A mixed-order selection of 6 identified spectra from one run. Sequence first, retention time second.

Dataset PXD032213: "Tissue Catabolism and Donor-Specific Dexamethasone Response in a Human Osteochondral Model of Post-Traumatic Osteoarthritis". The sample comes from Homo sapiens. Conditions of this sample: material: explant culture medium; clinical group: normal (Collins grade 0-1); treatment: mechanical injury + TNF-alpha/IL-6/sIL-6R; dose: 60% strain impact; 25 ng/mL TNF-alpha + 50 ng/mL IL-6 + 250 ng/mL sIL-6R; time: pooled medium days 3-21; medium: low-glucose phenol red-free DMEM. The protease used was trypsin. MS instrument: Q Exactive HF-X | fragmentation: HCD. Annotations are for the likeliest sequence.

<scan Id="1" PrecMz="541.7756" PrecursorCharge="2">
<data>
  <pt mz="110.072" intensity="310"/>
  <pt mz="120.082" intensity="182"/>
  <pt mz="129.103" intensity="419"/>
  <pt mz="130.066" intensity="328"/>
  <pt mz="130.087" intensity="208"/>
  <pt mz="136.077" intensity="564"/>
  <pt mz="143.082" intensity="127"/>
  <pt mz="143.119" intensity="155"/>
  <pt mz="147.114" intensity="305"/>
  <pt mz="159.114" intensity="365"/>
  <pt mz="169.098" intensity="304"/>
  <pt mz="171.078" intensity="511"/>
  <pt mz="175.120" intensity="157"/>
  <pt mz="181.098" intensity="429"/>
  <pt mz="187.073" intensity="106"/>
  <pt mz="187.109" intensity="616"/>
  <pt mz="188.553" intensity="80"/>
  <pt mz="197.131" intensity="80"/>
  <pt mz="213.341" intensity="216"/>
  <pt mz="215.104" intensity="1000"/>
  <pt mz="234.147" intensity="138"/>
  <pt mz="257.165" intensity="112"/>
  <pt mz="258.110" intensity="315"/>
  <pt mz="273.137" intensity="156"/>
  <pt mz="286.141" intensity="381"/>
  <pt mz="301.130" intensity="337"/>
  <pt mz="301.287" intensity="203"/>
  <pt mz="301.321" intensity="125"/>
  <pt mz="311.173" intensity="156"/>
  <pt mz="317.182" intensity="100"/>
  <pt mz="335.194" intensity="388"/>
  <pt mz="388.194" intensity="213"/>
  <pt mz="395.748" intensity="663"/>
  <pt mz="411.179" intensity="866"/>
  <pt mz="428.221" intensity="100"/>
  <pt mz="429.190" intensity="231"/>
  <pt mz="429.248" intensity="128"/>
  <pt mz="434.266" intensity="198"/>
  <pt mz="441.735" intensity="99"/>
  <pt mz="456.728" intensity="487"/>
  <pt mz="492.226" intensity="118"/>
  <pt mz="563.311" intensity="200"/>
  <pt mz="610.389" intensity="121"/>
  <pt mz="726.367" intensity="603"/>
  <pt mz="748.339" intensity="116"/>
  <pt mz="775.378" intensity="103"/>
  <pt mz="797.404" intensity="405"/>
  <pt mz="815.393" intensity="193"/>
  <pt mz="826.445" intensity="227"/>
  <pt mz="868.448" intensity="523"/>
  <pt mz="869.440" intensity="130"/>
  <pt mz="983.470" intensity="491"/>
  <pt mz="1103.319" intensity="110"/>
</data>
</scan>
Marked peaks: 129.10 (y1-H2O), 130.09 (y1-NH3), 136.08 (imm. Y), 143.08 (int. AA), 147.11 (y1), 187.07 (int. DA), 187.11 (a2), 215.10 (b2), 234.15 (y2), 258.11 (int. DAA), 286.14 (b3), 317.18 (y3-H2O), 335.19 (y3), 434.27 (y4), 563.31 (y5), 726.37 (y6), 748.34 (b7), 797.40 (y7), 868.45 (y8), 983.47 (y9)
Rank 1: VDAAYEVTSK [0.99]
tR = 16.6 min

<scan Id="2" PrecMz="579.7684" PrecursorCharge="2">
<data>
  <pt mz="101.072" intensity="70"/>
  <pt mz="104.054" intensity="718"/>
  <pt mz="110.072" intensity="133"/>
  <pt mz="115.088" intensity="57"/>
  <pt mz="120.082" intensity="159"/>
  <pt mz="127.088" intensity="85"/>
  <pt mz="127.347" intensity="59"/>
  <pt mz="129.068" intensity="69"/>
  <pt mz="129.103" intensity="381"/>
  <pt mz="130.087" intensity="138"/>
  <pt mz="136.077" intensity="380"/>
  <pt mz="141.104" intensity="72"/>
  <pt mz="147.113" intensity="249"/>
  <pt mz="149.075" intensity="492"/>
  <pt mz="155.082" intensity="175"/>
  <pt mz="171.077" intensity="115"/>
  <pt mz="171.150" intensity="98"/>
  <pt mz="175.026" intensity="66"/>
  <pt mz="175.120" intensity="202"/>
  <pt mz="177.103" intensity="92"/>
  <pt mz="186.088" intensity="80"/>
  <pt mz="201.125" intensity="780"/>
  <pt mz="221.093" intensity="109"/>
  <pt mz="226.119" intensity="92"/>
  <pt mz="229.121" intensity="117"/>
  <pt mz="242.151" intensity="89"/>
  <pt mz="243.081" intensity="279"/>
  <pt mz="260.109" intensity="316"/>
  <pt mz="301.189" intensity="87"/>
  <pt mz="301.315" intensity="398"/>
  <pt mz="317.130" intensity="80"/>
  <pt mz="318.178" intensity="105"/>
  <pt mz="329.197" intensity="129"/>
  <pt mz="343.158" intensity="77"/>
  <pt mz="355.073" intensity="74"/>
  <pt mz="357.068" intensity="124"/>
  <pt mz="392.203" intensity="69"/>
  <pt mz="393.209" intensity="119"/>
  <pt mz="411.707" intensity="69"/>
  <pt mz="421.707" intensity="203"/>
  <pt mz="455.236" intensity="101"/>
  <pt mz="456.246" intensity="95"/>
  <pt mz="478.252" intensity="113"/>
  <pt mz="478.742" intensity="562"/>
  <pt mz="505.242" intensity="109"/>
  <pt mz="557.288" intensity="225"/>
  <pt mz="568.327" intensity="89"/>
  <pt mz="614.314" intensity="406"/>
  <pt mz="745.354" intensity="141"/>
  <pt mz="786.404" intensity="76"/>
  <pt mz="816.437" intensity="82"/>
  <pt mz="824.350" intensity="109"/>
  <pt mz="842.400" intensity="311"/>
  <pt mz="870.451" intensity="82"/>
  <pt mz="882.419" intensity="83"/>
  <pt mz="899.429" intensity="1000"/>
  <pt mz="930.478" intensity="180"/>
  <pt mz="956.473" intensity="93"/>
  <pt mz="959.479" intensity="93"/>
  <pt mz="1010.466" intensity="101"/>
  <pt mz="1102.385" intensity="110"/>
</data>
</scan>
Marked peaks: 101.07 (imm. Q), 104.05 (imm. M), 175.12 (y1), 243.08 (b2-NH3), 260.11 (b2), 317.13 (b3), 329.20 (y3), 421.71 (y8 2+), 557.29 (y5), 614.31 (y6), 745.35 (y7), 842.40 (y8), 882.42 (y9-NH3), 899.43 (y9), 1010.47 (y10-NH3)
Rank 1: MQGPMGPMGPR [0.99]
tR = 23.2 min

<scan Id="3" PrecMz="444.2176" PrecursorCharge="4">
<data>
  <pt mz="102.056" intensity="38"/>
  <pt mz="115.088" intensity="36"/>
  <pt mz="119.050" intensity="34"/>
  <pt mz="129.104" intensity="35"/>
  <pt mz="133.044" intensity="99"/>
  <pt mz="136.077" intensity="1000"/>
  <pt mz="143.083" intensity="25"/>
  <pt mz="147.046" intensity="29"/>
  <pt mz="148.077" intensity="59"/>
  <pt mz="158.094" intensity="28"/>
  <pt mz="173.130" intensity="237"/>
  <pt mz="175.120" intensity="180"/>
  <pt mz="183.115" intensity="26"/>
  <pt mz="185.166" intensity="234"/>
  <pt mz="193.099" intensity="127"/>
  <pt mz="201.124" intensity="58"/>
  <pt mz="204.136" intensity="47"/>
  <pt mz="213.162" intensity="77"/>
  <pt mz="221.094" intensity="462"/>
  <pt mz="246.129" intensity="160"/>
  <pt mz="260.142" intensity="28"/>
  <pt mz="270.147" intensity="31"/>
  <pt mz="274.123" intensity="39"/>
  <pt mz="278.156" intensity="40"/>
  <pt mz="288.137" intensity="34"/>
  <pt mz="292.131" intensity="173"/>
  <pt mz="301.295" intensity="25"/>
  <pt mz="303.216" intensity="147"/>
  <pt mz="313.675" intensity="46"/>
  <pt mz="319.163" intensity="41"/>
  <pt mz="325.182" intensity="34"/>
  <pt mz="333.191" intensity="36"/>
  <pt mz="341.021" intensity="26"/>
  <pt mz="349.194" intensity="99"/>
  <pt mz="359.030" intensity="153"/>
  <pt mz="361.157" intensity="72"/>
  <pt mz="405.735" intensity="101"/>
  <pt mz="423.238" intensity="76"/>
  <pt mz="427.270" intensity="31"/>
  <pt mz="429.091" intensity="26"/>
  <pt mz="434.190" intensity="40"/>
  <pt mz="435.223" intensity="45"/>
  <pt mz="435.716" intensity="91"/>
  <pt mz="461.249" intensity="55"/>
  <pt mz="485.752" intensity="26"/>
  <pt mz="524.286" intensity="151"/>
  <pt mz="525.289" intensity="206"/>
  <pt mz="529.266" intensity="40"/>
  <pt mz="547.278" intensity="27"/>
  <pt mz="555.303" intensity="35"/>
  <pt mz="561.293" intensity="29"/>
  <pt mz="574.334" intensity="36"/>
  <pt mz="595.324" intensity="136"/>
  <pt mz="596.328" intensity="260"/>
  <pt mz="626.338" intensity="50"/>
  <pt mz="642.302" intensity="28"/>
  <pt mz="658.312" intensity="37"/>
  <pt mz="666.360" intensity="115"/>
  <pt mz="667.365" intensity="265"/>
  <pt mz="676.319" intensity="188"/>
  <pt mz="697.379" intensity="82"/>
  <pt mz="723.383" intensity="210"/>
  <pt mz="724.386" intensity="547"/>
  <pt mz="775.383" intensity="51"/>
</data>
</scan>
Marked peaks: 102.06 (imm. E), 133.04 (imm. C(cam)), 158.09 (y1-NH3), 173.13 (a2), 175.12 (y1), 183.12 (b2-H2O), 201.12 (b2), 278.16 (y4 2+), 303.22 (y2), 313.68 (y5 2+), 349.19 (y6 2+), 361.16 (b3), 405.74 (y7 2+), 485.75 (y8 2+), 529.27 (y9 2+), 555.30 (y4), 626.34 (y5), 642.30 (y11-NH3 2+), 697.38 (y6)
Rank 1: SLC[+57.0215]IENSC[+57.0215]IAAHDKR [0.99]
tR = 17.0 min

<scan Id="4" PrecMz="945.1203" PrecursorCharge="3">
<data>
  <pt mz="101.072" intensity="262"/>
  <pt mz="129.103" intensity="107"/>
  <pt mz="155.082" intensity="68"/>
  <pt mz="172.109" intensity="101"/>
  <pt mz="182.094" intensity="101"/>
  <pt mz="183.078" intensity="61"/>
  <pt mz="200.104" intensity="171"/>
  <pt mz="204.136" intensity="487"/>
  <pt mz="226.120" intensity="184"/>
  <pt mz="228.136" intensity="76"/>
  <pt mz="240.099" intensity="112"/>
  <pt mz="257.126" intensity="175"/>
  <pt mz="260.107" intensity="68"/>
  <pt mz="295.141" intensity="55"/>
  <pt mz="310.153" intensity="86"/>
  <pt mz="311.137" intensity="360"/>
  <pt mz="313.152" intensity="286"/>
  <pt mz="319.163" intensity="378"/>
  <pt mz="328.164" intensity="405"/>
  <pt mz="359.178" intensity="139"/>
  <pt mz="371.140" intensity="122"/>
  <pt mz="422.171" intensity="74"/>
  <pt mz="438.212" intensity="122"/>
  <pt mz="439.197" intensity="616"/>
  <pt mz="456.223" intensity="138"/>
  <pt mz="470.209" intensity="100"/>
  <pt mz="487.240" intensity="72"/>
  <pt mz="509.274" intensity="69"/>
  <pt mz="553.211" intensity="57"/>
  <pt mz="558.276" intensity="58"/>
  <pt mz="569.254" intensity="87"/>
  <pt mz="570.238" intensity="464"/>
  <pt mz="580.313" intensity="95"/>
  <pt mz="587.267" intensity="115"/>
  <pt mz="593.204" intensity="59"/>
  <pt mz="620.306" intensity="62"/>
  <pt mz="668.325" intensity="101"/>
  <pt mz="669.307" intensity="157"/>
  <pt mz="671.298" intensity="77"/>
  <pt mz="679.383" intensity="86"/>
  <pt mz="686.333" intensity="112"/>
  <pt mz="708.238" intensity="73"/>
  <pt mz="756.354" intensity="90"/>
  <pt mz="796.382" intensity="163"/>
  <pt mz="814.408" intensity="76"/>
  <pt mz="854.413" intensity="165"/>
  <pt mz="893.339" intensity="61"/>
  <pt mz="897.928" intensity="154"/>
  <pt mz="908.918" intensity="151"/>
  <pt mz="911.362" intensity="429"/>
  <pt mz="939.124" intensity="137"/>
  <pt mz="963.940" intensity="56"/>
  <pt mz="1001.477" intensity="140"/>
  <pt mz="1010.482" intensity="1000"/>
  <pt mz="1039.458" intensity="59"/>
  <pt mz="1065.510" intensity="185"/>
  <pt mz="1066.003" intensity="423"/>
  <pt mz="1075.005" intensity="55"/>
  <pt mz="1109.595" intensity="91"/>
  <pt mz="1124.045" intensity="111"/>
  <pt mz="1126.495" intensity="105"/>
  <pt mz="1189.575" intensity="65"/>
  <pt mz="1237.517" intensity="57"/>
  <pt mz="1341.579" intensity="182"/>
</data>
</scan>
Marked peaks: 101.07 (a1), 129.10 (y1-H2O), 155.08 (int. PG), 172.11 (a2), 182.09 (b2-H2O), 183.08 (b2-NH3), 200.10 (b2), 204.14 (y2), 226.12 (int. QP), 228.14 (int. VQ), 257.13 (int. QQ), 260.11 (int. QM), 295.14 (int. PQS-H2O), 310.15 (b3-H2O), 311.14 (b3-NH3), 313.15 (int. PQS), 319.16 (y3), 328.16 (b3), 359.18 (int. QMV), 438.21 (b4-H2O), 439.20 (b4-NH3), 456.22 (b4), 487.24 (int. QQMV), 509.27 (int. PQSPV), 569.25 (b5-H2O), 570.24 (b5-NH3), 580.31 (int. PQSPVA), 587.27 (b5), 593.20 (int. PGC[+57.0215]YD), 668.33 (b6-H2O), 669.31 (b6-NH3), 671.30 (y12 2+), 686.33 (b6), 708.24 (int. PGC[+57.0215]YDN[+0.9840]), 756.35 (y14 2+), 796.38 (b7-H2O), 854.41 (y16 2+), 897.93 (y17 2+), 911.36 (y8), 939.12 (precursor-H2O 3+), 1001.48 (y19-H2O 2+), 1010.48 (y19 2+), 1039.46 (y9), 1065.51 (y20-H2O 2+), 1066.00 (y20-NH3 2+), 1124.05 (y21 2+), 1126.50 (y10), 1189.58 (y22 2+), 1237.52 (y11-NH3), 1341.58 (y12)
Rank 1: QAQQMVQPQSPVAVSQSKPGC[+57.0215]YDN[+0.9840]GK [0.99]
tR = 23.0 min

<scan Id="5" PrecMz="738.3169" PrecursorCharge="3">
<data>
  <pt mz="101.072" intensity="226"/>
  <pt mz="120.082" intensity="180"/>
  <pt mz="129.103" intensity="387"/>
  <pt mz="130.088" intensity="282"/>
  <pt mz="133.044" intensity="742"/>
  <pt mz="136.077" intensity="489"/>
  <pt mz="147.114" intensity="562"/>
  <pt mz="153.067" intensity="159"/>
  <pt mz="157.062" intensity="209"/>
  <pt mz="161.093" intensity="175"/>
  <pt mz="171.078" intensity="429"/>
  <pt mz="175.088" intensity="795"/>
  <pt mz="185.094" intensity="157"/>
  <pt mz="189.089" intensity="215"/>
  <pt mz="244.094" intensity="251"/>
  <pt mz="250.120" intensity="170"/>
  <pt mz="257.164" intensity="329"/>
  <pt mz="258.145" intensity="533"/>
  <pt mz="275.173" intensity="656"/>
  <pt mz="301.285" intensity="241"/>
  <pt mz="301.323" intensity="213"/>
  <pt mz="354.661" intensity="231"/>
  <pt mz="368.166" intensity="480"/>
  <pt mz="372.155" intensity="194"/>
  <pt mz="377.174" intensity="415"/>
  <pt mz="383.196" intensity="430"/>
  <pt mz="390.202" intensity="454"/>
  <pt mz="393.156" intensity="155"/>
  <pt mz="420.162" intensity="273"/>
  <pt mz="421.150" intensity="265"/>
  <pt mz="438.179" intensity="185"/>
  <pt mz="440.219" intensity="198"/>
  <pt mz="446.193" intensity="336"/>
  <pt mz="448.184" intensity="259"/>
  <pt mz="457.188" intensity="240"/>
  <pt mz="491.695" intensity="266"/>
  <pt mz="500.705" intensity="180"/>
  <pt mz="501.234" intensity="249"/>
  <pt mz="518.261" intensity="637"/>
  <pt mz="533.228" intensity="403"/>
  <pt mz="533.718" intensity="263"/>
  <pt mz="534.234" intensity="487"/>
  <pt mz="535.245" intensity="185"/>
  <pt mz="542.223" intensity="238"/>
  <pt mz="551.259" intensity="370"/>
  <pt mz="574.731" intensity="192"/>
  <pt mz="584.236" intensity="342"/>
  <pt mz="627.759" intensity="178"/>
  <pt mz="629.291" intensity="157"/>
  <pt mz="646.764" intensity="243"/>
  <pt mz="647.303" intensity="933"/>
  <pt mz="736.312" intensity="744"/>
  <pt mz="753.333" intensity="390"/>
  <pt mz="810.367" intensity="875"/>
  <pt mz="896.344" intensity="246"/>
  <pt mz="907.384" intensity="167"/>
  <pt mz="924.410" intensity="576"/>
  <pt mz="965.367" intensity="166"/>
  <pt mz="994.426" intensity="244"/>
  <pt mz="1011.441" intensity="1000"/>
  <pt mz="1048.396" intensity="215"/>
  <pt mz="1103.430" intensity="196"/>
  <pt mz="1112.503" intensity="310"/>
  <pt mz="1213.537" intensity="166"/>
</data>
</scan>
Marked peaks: 101.07 (a1), 129.10 (y1-H2O), 130.09 (y1-NH3), 133.04 (imm. C(cam)), 136.08 (imm. Y), 147.11 (y1), 161.09 (int. ST-CO), 171.08 (int. ST-H2O), 189.09 (int. ST), 244.09 (b2), 257.16 (y2-H2O), 258.15 (y2-NH3), 275.17 (y2), 368.17 (b6-H2O 2+), 372.16 (int. QDQ), 377.17 (b6 2+), 390.20 (y3), 420.16 (b4-H2O), 421.15 (b4-NH3), 438.18 (b4), 448.18 (b7-H2O 2+), 457.19 (b7 2+), 491.70 (b8-H2O 2+), 500.71 (b8 2+), 501.23 (y4-NH3), 518.26 (y4), 534.23 (b5-NH3), 542.22 (b9-H2O 2+), 551.26 (b5), 629.29 (y5-H2O), 647.30 (y5), 736.31 (b6-NH3), 753.33 (b6), 810.37 (y6), 896.34 (b7-NH3), 907.38 (y7-NH3), 924.41 (y7), 994.43 (y8-NH3), 1011.44 (y8), 1112.50 (y9), 1213.54 (y10)
Rank 1: QDGHLW[+15.9949]C[+57.0215]STTSNYEQDQK [0.90]
tR = 19.1 min

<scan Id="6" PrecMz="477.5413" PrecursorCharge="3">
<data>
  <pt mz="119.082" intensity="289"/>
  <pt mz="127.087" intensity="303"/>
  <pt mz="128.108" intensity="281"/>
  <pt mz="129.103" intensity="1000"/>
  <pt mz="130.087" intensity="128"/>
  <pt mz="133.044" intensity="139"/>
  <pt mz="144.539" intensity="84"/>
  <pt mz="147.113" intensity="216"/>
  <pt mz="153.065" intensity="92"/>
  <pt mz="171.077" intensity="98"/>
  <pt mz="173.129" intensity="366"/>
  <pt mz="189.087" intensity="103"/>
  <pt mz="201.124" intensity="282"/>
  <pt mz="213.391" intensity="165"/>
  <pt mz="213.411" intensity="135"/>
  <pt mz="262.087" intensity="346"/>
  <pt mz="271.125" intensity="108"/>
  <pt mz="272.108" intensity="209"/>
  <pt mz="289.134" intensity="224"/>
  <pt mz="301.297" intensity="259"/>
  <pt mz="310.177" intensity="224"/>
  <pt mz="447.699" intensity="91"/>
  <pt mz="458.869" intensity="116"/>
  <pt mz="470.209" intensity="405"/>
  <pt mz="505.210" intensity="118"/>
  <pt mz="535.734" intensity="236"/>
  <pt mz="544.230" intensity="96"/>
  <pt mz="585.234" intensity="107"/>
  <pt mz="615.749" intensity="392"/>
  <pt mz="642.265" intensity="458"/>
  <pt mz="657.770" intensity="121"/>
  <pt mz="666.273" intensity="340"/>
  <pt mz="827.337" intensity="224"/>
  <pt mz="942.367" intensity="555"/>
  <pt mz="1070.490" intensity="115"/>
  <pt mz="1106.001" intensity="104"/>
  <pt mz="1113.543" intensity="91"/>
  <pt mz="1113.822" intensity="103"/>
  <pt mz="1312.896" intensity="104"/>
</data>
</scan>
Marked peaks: 129.10 (y1-H2O), 130.09 (y1-NH3), 133.04 (imm. C(cam)), 147.11 (y1), 173.13 (a2), 201.12 (b2), 262.09 (int. TC[+57.0215]), 289.13 (int. C[+57.0215]K), 310.18 (y2), 470.21 (y3), 505.21 (int. TC[+57.0215]KN[+0.9840]), 535.73 (y9 2+), 585.23 (y4), 615.75 (y10 2+), 666.27 (y11 2+), 827.34 (y7), 942.37 (y8)
Rank 1: VTC[+57.0215]KN[+0.9840]GQGN[+0.9840]C[+57.0215]YK [0.99]
tR = 9.4 min